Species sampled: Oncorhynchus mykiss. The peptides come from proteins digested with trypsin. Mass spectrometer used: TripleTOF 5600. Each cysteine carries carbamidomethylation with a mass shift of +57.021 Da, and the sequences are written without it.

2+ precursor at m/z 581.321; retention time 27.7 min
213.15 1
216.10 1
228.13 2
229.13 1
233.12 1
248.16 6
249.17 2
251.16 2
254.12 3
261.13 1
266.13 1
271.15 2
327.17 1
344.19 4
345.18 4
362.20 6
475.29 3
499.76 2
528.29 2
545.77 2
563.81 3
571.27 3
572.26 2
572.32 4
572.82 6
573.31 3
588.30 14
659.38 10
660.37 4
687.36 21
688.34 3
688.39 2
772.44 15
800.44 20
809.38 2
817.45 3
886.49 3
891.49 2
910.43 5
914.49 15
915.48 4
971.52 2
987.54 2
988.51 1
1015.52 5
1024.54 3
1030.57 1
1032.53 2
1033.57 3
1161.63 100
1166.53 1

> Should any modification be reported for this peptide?
None.

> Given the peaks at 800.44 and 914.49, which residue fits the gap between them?
Observed 114.05, residue mass 114.04, matched to asparagine (N).

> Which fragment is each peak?
248.16 y2, 362.20 y3, 475.29 y4, 891.49 y8, 271.15 b2, 588.30 b5, 687.36 b6, 800.44 b7, 914.49 b8, 1015.52 b9, 344.19 y3-H2O, 345.18 y3-NH3, 817.45 y7-NH3, 1030.57 y9-NH3, 254.12 b2-NH3, 571.27 b5-NH3, 499.76 b9-NH3^2, 886.49 a8, 987.54 a9, 572.32 prec-H2O^2

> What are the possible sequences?
1) NRGPYVLNTK, probability 99%

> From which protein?
Collagen alpha-3(VI) chain (A0A8C7T7K8), residues 4576 to 4585; the same sequence is also encoded elsewhere (other genes: 4).

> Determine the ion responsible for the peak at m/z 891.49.
Peak at m/z 891.49, assigned y8: the last 8 residues (GPYVLNTK), charge 1+.